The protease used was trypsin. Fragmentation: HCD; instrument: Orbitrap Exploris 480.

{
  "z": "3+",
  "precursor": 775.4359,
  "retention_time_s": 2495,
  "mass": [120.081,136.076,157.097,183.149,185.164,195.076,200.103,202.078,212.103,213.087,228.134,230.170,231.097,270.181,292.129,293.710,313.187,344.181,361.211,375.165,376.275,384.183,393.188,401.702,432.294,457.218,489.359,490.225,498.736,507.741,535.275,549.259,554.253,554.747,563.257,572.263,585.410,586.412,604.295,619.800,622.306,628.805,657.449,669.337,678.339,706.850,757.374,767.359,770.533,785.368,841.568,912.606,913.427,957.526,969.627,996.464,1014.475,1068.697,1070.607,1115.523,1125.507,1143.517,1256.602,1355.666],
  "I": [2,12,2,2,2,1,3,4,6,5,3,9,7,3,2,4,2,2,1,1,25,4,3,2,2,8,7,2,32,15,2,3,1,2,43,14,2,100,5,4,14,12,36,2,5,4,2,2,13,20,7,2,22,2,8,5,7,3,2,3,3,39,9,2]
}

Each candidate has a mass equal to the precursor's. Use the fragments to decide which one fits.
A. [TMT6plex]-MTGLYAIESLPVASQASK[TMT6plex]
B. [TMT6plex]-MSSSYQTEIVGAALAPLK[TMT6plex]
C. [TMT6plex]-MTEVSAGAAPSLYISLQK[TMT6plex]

Candidate B, [TMT6plex]-MSSSYQTEIVGAALAPLK[TMT6plex]. Compare the matched b and y ions: 2 for A, 19 for B and 2 for C.

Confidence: 0.99
Labelled peaks:
586.412: y3+
1143.517: b8+
657.449: y4+
376.275: y1+
913.427: b6+
785.368: b5+
622.306: b4+
770.533: y5+
136.076: imm Y
1256.602: b9+
230.170: tag ion
969.627: y8+
489.359: y2+
841.568: y6+
1014.475: b7+
231.097: int(TE)
996.464: b7-H2O+
213.087: int(TE-H2O)
604.295: b4-H2O+
293.710: y3++
270.181: int(IVG)
200.103: int(GAA)
228.134: int(VGA)
1115.523: a8+
1068.697: y9+
1125.507: b8-H2O+
535.275: b3+
767.359: b5-H2O+
912.606: y7+
292.129: int(YQ)
157.097: int(VG)
1355.666: b10+
344.181: int(TEI)
757.374: a5+
313.187: int(GAAL)
361.211: b1+